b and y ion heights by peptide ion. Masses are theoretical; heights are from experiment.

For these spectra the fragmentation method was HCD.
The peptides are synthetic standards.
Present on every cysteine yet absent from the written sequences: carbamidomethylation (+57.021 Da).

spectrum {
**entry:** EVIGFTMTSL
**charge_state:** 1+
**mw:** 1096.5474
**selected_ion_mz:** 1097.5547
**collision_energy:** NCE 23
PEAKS
- (546.292,24) [b5]
- (552.270,23) [y5]
- (647.340,27) [b6]
- (756.360,25) [y7]
- (778.380,40) [b7]
- (869.444,100) [y8]
- (879.428,59) [b8]
}

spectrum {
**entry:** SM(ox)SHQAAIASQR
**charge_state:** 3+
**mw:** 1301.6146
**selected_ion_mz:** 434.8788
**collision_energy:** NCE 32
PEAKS
- (175.119,45) [y1]
- (294.116,18) [b5 2+]
- (303.178,5) [y2]
- (329.634,16) [b6 2+]
- (365.153,6) [b7 2+]
- (390.210,40) [y3]
- (459.166,6) [b4]
- (461.247,100) [y4]
- (574.331,40) [y5]
- (587.224,8) [b5]
- (645.368,14) [y6]
- (658.261,18) [b6]
- (716.405,8) [y7]
- (729.298,33) [b7]
- (844.464,10) [y8]
}

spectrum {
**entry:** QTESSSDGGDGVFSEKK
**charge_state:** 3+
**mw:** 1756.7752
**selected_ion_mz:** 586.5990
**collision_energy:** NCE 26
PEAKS
- (147.113,6) [y1]
- (230.114,11) [b2]
- (246.145,1) [y4 2+]
- (275.208,13) [y2]
- (319.679,6) [y5 2+]
- (359.156,2) [b3]
- (397.724,18) [y7 2+]
- (404.250,2) [y3]
- (455.237,5) [y8 2+]
- (483.748,6) [y9 2+]
- (491.282,12) [y4]
- (512.259,38) [y10 2+]
- (569.772,25) [y11 2+]
- (613.288,70) [y12 2+]
- (638.351,37) [y5]
- (656.804,83) [y13 2+]
- (700.320,100) [y14 2+]
- (735.279,2) [b7]
- (737.419,4) [y6]
- (764.842,53) [y15 2+]
- (794.441,14) [y7]
- (806.342,5) [b16 2+]
- (815.366,16) [y16 2+]
- (909.468,6) [y8]
- (966.489,4) [y9]
- (1021.370,3) [b11]
- (1023.511,5) [y10]
- (1138.537,2) [y11]
- (1225.570,1) [y12]
}

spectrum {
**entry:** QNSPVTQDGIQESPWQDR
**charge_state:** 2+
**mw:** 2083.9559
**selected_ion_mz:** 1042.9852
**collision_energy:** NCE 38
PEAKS
- (175.119,58) [y1]
- (243.109,35) [b2]
- (290.146,20) [y2]
- (330.141,25) [b3]
- (418.204,20) [y3]
- (604.284,10) [y4]
- (701.337,99) [y5]
- (788.369,96) [y6]
- (878.418,3) [y15 2+]
- (917.411,41) [y7]
- (1045.470,63) [y8]
- (1158.554,10) [y9]
- (1215.575,100) [y10]
- (1330.602,46) [y11]
- (1458.661,18) [y12]
- (1559.708,31) [y13]
- (1658.777,3) [y14]
- (1755.830,10) [y15]
}

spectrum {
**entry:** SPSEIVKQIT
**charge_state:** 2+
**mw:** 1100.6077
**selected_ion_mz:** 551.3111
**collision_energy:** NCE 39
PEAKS
- (120.066,43) [y1]
- (185.092,100) [b2]
- (233.150,16) [y2]
- (272.124,23) [b3]
- (361.208,8) [y3]
- (401.167,55) [b4]
- (435.240,3) [b8 2+]
- (489.303,36) [y4]
- (507.795,3) [y9 2+]
- (514.251,40) [b5]
- (588.372,14) [y5]
- (613.319,23) [b6]
- (701.456,4) [y6]
- (741.414,6) [b7]
- (830.498,3) [y7]
- (869.473,19) [b8]
- (917.530,5) [y8]
}

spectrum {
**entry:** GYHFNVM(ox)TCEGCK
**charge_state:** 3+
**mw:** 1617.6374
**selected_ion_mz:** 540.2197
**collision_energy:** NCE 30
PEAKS
- (147.113,28) [y1]
- (307.143,9) [y2]
- (358.151,21) [b3]
- (359.669,12) [b6 2+]
- (364.165,43) [y3]
- (493.208,43) [y4]
- (505.219,12) [b4]
- (619.262,38) [b5]
- (653.238,60) [y5]
- (718.331,69) [b6]
- (754.286,100) [y6]
- (865.366,9) [b7]
- (901.321,12) [y7]
}

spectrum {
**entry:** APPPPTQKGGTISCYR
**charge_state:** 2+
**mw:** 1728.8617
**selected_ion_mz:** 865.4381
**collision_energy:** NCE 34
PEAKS
- (169.097,32) [b2]
- (175.119,8) [y1]
- (266.150,9) [b3]
- (363.203,4) [b4]
- (521.261,2) [y9 2+]
- (585.245,5) [y4]
- (635.814,3) [y11 2+]
- (684.340,16) [y12 2+]
- (689.362,2) [b7]
- (732.867,100) [y13 2+]
- (781.393,60) [y14 2+]
- (829.920,27) [y15 2+]
- (856.398,4) [y7]
- (913.420,21) [y8]
- (1041.515,12) [y9]
- (1169.573,5) [y10]
- (1270.621,5) [y11]
- (1367.674,31) [y12]
- (1464.726,53) [y13]
- (1561.779,61) [y14]
}

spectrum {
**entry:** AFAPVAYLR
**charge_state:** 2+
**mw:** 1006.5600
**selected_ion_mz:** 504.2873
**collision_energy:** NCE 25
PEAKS
- (175.119,3) [y1]
- (219.113,59) [b2]
- (288.203,2) [y2]
- (290.150,21) [b3]
- (359.716,100) [y6 2+]
- (395.235,39) [y7 2+]
- (451.266,4) [y3]
- (522.303,15) [y4]
- (621.372,8) [y5]
- (718.425,83) [y6]
- (789.462,34) [y7]
- (936.530,2) [y8]
}

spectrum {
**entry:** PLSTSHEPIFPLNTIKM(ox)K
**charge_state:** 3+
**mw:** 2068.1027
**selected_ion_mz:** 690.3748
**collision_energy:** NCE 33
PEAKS
- (147.113,27) [y1]
- (211.144,72) [b2]
- (268.167,4) [y4 2+]
- (294.148,30) [y2]
- (298.176,10) [b3]
- (312.161,19) [b6 2+]
- (376.682,38) [b7 2+]
- (422.243,33) [y3]
- (425.209,71) [b8 2+]
- (432.255,4) [y7 2+]
- (480.781,48) [y8 2+]
- (481.751,31) [b9 2+]
- (486.256,6) [b5]
- (535.327,11) [y4]
- (554.315,17) [y9 2+]
- (555.285,12) [b10 2+]
- (603.811,4) [b11 2+]
- (623.315,26) [b6]
- (636.375,15) [y5]
- (659.384,7) [y11 2+]
- (750.418,38) [y6]
- (752.357,100) [b7]
- (792.434,4) [y13 2+]
- (835.950,4) [y14 2+]
- (849.410,16) [b8]
- (863.502,15) [y7]
- (929.990,7) [y16 2+]
- (960.555,68) [y8]
- (962.006,5) [b17 2+]
- (962.494,55) [b9]
- (986.532,4) [y17 2+]
- (1107.623,21) [y9]
- (1109.563,32) [b10]
- (1317.760,17) [y11]
}

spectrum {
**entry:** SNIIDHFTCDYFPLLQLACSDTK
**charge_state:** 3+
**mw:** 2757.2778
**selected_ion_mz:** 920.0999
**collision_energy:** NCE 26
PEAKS
- (147.113,4) [y1]
- (202.082,8) [b2]
- (248.160,13) [y2]
- (315.166,7) [b3]
- (363.187,5) [y3]
- (450.219,10) [y4]
- (518.261,2) [y9 2+]
- (602.259,21) [b10 2+]
- (610.250,29) [y5]
- (623.329,94) [y11 2+]
- (680.336,1) [b6]
- (681.287,52) [y6]
- (683.790,17) [b11 2+]
- (696.863,15) [y12 2+]
- (757.324,13) [b12 2+]
- (794.371,40) [y7]
- (805.851,18) [b13 2+]
- (827.405,4) [b7]
- (862.393,8) [b14 2+]
- (918.935,5) [b15 2+]
- (922.430,50) [y8]
- (928.452,5) [b8]
- (966.448,2) [y16 2+]
- (982.964,5) [b16 2+]
- (1035.514,33) [y9]
- (1039.506,5) [b17 2+]
- (1148.598,12) [y10]
- (1203.510,24) [b10]
- (1245.651,100) [y11]
- (1366.573,39) [b11]
- (1392.719,7) [y12]
- (1513.642,57) [b12]
- (1723.778,2) [b14]
}

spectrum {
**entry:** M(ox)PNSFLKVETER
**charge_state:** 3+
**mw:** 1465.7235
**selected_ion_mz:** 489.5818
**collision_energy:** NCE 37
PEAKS
- (175.119,29) [y1]
- (245.095,4) [b2]
- (304.162,6) [y2]
- (317.164,2) [y5 2+]
- (359.138,5) [b3]
- (381.211,17) [y6 2+]
- (405.209,40) [y3]
- (437.753,6) [y7 2+]
- (511.287,4) [y8 2+]
- (534.252,80) [y4]
- (554.803,8) [y9 2+]
- (593.239,2) [b5]
- (611.825,8) [y10 2+]
- (633.320,100) [y5]
- (660.351,8) [y11 2+]
- (706.323,2) [b6]
- (761.415,34) [y6]
- (834.418,1) [b7]
- (874.499,13) [y7]
- (1021.568,5) [y8]
- (1108.600,5) [y9]
- (1222.643,2) [y10]
}